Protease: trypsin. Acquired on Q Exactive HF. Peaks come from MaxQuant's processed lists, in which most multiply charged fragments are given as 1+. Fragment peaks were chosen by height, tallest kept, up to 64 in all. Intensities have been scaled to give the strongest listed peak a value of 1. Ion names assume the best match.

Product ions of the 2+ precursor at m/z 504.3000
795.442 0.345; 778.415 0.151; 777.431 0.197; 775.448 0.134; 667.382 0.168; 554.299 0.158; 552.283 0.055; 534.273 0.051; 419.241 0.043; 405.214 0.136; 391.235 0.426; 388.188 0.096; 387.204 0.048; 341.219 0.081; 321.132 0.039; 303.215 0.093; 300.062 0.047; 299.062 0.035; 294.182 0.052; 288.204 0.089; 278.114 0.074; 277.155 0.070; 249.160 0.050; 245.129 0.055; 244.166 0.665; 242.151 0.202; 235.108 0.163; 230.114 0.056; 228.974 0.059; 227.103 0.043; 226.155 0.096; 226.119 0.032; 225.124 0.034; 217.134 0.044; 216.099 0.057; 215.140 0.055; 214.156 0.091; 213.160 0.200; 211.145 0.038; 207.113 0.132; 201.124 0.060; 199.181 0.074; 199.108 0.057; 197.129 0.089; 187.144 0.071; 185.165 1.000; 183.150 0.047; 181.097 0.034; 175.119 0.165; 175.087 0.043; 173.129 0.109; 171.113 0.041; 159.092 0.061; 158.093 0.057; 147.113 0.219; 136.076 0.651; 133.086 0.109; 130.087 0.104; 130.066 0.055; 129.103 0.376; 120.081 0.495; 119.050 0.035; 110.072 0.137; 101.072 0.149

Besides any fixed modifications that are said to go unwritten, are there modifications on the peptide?
No modifications to list.

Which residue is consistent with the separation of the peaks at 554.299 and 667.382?
The match is leucine or isoleucine (L/I): gap 113.083, residue mass 113.084.

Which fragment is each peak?
- imm(Q), 101.072
- imm(F), 120.081
- y1-H2O, 129.103
- y1-NH3, 130.087
- imm(Y), 136.076
- y1, 147.113
- a2, 185.165
- b2, 213.160
- int IQ-CO, 214.156
- int FP-CO, 217.134
- y2-H2O, 226.155
- int IQ, 242.151
- y2, 244.166
- int FP, 245.129
- int IY-CO, 249.160
- int IY, 277.155
- b3, 341.219
- y3, 391.235
- int QIY, 405.214
- int QIYF, 552.283
- y4, 554.299
- y5, 667.382
- y6-NH3, 778.415
- y6, 795.442

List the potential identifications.
VIQIYFPK
Assignment confidence: almost certain

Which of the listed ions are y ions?
y1, y2, y3, y4, y5 and y6.